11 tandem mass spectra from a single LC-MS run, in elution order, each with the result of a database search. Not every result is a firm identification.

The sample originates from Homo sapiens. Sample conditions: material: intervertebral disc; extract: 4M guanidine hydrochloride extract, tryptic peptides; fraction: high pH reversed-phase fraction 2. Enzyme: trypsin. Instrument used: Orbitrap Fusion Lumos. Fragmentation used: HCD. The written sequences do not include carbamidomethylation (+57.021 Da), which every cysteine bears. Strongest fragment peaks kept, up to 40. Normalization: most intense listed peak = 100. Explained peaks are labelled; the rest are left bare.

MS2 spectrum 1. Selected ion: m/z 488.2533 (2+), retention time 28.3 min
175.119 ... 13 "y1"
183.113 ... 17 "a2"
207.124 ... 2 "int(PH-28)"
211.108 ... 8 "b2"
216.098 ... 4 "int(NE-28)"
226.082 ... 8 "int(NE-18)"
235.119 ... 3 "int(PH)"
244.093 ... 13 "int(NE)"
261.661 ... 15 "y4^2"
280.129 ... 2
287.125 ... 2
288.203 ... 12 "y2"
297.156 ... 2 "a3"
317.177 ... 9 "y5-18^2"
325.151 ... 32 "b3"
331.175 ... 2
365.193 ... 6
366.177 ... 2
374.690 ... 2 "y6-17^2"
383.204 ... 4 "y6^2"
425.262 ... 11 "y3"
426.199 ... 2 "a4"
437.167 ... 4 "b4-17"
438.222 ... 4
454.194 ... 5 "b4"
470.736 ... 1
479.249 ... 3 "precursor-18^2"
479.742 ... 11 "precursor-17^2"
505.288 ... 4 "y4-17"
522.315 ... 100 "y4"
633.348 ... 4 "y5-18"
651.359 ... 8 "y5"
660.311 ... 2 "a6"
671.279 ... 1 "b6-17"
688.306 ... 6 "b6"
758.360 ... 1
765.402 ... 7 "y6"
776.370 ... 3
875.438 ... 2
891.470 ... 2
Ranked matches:
1. [Gln->pyro-Glu]-QVNEPHIR (confidence 0.99)
Theoretical neutral mass: 974.4934 Da | Error: -1.4 ppm | From protein: Collagen alpha-1(VI) chain (COL6A1, P12109) | Order not shown by the fragments: Q1-V2

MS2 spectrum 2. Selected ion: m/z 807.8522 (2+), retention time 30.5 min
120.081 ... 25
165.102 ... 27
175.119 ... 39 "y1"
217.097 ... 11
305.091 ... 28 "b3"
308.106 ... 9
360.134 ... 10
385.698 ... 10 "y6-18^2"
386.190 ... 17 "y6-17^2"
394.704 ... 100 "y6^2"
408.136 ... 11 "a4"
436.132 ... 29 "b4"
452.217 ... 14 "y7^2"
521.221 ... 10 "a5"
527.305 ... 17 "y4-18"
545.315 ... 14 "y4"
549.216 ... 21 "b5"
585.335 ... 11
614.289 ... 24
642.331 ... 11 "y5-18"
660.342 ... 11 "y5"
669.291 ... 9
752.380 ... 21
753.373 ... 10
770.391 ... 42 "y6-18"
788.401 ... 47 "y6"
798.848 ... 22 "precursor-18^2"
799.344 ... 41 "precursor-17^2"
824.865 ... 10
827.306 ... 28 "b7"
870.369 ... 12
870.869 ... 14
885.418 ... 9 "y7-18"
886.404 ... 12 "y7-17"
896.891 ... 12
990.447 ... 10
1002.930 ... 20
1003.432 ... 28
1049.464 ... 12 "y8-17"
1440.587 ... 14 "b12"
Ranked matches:
1. CSGMLYDQDRVDR (confidence 0.99)
Theoretical neutral mass: 1613.6926 Da | Error: -1.7 ppm | From protein: Cartilage intermediate layer protein 1 (CILP, O75339) | Order not shown by the fragments: C1-G3, R10-D12

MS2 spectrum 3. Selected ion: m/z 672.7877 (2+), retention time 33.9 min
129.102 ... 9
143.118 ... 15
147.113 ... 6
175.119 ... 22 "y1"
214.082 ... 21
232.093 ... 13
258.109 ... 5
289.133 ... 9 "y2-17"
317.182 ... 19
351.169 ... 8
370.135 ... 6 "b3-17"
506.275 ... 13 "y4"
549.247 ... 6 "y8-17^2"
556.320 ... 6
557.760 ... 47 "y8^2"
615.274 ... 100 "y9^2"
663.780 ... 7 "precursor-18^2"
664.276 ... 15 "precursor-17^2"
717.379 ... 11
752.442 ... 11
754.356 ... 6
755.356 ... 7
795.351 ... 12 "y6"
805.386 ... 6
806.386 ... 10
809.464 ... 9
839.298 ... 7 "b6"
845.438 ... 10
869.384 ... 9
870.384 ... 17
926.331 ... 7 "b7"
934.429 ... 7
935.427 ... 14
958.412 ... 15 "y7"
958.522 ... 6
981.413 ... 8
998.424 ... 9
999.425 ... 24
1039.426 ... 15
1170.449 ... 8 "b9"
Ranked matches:
1. DDRYCESIMR (confidence 0.99)
Theoretical neutral mass: 1343.5598 Da | Error: +0.8 ppm | From protein: Angiogenin (ANG, P03950) | Order not shown by the fragments: C5-E6, I8-M9

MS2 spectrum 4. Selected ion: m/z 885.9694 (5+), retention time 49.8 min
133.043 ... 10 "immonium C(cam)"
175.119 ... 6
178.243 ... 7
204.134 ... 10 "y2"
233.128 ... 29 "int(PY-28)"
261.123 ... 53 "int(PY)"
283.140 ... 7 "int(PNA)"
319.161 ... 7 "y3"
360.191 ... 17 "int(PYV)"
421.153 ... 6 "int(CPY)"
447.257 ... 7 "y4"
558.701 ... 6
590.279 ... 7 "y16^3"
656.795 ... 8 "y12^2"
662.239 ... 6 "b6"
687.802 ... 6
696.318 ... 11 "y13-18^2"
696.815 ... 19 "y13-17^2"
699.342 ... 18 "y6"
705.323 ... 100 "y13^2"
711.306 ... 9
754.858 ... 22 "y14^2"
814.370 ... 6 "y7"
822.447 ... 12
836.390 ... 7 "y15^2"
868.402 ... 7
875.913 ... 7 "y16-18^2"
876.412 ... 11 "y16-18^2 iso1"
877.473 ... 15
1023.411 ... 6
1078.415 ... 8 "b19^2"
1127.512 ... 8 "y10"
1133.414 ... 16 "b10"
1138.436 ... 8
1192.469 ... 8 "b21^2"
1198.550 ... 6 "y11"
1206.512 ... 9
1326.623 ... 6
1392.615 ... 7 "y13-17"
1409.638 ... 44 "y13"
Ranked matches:
1. IGDTCDNNQDIDEDGHQNNLDNCPYVPNANQADHDKDGK (confidence 0.90)
Theoretical neutral mass: 4424.8167 Da | Error: -1.4 ppm | From protein: Thrombospondin-1 (THBS1, P07996) | Order not shown by the fragments: I1-D6, N7-D10, I11-N19, L20-D21, N22-C23, N30-A32, H34-D35, G38-K39

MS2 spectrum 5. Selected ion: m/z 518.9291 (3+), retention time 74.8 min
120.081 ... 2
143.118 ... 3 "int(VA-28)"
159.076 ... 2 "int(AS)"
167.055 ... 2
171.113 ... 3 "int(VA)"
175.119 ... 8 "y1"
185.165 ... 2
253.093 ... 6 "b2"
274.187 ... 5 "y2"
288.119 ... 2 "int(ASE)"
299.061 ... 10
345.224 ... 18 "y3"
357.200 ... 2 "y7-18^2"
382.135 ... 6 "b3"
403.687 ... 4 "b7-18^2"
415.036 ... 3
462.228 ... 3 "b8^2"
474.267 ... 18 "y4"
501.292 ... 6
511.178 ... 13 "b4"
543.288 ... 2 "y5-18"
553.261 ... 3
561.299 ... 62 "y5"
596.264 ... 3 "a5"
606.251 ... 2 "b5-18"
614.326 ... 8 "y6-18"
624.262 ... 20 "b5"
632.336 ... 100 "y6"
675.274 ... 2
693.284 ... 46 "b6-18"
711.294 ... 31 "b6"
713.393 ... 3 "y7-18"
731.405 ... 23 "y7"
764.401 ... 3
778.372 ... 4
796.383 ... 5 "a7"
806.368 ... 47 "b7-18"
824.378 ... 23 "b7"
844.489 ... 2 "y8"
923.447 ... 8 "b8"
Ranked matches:
1. DHEELSLVASEAVR (confidence 0.99)
Theoretical neutral mass: 1553.7686 Da | Error: -2.0 ppm | From protein: Carboxypeptidase B2 (CPB2, Q96IY4) | Order not shown by the fragments: D1-H2

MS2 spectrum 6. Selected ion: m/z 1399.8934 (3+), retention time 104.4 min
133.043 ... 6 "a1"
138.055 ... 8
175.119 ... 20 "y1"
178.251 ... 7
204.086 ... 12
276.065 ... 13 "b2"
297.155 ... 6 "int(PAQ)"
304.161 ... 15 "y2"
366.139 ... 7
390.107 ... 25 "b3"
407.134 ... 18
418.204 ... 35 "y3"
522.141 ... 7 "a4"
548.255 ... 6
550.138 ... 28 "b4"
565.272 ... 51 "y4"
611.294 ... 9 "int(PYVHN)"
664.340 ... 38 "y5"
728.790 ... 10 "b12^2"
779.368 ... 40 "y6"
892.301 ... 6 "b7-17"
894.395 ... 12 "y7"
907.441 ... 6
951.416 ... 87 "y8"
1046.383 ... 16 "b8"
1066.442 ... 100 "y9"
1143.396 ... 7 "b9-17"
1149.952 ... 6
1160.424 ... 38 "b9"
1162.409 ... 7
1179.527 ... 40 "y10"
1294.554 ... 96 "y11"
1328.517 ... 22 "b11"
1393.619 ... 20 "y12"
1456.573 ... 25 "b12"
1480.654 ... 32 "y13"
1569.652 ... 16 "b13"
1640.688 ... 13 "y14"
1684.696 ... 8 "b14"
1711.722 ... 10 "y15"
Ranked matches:
1. CDNCPYVHNPAQIDTDNNGEGDACSVDIDGDDVFNER (confidence 0.99)
Theoretical neutral mass: 4196.6654 Da | Error: -1.7 ppm | From protein: Thrombospondin-2 (THBS2, P35442) | Order not shown by the fragments: C1-D2, P5-H8, P10-A11, T15-D22

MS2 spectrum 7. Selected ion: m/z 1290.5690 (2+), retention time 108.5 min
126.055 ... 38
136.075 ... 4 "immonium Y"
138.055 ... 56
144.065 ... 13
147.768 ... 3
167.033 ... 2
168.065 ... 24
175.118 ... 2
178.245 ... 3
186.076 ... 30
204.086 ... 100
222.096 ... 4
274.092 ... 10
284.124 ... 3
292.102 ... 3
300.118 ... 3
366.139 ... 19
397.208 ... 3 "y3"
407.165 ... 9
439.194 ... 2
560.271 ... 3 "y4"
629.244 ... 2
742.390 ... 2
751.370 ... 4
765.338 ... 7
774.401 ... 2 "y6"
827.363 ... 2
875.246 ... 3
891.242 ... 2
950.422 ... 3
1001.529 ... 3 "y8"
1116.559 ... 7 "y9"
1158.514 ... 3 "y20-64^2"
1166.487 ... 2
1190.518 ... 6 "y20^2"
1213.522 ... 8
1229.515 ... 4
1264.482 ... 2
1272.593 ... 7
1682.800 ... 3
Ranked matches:
1. SLPGESEEM[Oxidation]MEEVDQVTLYSYK (confidence 0.45)
2. SLPGESEEMM[Oxidation]EEVDQVTLYSYK (confidence 0.45)
From protein: Inter-alpha-trypsin inhibitor heavy chain H2 (ITIH2, P19823)

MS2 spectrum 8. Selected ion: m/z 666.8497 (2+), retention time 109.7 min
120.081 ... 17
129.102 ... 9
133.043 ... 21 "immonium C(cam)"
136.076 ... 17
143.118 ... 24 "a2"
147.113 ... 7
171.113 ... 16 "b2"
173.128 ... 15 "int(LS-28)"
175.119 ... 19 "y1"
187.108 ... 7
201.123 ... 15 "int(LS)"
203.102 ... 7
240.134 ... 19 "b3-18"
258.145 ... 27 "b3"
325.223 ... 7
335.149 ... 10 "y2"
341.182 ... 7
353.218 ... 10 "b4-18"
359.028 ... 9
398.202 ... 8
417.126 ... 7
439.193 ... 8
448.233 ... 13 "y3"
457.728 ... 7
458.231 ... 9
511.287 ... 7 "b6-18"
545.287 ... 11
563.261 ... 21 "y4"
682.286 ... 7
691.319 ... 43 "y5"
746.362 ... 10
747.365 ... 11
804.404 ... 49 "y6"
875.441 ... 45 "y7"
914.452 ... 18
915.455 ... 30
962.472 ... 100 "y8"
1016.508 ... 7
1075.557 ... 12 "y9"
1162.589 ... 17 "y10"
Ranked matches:
1. GLSLSALQDLCR (confidence 0.99)
Theoretical neutral mass: 1331.6867 Da | Error: -1.4 ppm | From protein: Troponin I, slow skeletal muscle (TNNI1, P19237) | Order not shown by the fragments: G1-L2

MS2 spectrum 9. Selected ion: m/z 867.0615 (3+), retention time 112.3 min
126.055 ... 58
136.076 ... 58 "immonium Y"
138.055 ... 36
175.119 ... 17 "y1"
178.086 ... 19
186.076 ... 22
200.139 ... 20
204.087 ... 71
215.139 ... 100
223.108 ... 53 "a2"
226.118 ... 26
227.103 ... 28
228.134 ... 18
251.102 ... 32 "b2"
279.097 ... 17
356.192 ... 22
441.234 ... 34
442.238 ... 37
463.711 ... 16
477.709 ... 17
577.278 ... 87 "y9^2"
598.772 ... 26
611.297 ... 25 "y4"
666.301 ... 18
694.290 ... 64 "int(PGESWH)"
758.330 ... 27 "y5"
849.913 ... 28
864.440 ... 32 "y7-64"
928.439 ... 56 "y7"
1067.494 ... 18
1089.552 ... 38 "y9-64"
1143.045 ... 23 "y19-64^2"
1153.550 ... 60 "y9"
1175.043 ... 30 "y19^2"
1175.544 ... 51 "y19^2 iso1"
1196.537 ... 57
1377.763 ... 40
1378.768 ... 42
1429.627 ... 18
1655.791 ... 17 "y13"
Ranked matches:
1. YSPGESWHPYLEPQGLM[Oxidation]YCLR (confidence 0.90)
Theoretical neutral mass: 2598.1672 Da | Error: -1.7 ppm | From protein: Chordin-like protein 2 (CHRDL2, Q6WN34) | Order not shown by the fragments: Y1-S2, P3-H8, P9-E12, P13-Q14, G15-L16, Y18-L20

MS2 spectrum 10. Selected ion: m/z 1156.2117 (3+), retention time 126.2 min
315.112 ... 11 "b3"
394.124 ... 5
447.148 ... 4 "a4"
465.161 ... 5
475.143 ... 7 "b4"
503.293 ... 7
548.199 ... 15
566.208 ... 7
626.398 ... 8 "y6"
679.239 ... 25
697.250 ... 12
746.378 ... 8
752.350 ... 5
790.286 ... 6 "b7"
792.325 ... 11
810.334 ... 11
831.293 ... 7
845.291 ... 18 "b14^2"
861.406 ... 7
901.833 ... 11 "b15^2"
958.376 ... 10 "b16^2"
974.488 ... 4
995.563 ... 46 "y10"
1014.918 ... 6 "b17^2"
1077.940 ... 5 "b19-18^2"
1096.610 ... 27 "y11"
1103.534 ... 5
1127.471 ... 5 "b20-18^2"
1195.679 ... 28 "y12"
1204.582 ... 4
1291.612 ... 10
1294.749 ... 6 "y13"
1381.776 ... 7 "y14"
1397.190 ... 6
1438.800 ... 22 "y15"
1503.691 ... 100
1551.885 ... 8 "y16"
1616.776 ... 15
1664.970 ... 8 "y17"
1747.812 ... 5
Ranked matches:
1. CPGCSLDTCECPDHILLGSVVTPSGQPLLGAR (confidence 0.90)
Theoretical neutral mass: 3465.6149 Da | Error: -0.5 ppm | From protein: Cartilage intermediate layer protein 2 (CILP2, Q8IUL8) | Order not shown by the fragments: C1-G3, S5-D7, T8-H14, P23-Q26, P27-R32

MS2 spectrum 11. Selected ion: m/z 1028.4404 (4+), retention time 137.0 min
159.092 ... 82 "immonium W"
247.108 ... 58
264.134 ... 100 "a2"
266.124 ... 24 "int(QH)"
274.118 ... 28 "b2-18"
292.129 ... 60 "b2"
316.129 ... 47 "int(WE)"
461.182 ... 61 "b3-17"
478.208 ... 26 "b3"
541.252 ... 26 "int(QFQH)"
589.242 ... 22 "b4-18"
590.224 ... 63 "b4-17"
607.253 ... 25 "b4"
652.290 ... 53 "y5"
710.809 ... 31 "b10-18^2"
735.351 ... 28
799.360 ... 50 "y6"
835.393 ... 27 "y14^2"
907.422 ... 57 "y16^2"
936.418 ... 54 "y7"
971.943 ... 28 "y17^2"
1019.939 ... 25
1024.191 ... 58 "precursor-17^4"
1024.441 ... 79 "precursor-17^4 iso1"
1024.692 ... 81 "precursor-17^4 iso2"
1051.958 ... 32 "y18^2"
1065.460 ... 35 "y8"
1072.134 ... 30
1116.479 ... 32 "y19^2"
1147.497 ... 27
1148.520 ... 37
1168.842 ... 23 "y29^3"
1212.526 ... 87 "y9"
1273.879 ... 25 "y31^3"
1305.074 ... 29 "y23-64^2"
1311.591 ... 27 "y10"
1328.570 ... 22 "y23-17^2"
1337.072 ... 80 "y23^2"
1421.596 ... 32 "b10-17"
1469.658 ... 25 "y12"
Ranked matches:
1. QYWEYQFQHQPSQEECEGSSLSAVFEHFAMM[Oxidation]QR (confidence 0.70)
2. QYWEYQFQHQPSQEECEGSSLSAVFEHFAM[Oxidation]MQR (confidence 0.30)
From protein: Vitronectin (VTN, P04004)